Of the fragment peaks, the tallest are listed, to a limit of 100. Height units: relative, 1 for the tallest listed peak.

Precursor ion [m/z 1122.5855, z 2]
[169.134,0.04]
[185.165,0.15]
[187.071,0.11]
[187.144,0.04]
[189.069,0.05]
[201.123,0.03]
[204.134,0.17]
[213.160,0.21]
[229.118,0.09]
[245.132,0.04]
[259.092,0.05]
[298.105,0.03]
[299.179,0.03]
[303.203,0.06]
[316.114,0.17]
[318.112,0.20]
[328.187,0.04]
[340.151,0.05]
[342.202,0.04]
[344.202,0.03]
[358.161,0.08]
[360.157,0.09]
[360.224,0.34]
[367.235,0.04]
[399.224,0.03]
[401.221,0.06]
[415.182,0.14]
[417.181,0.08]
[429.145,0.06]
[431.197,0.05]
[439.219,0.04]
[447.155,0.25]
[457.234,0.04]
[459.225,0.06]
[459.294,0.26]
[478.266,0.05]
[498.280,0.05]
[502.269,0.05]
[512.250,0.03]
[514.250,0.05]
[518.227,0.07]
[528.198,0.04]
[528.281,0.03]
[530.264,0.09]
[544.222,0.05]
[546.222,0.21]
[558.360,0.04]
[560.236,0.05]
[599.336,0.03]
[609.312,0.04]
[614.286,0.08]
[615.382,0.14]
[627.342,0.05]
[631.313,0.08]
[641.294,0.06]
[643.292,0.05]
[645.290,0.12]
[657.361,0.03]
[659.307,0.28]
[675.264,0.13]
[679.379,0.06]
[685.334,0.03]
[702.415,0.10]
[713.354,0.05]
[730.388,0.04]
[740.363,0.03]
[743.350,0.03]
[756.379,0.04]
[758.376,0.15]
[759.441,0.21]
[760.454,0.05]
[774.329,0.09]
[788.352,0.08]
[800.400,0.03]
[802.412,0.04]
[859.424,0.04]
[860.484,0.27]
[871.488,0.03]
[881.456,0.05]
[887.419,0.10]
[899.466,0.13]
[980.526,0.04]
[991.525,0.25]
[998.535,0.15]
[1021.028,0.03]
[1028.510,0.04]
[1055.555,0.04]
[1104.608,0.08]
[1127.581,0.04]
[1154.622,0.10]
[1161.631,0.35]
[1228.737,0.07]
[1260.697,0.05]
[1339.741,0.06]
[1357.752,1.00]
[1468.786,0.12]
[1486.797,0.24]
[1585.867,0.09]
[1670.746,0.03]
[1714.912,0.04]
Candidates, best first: not identified
Precursor neutral mass: 2243.156 Da

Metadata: The analysed material came from Homo sapiens. Conditions of this sample: strain: HEK293T; material: cell lysate; genotype: overexpression of Flag-tagged CAD; treatment: HSV-1 infection. Cleaved with trypsin. How were the spectra acquired? On Q Exactive, using HCD.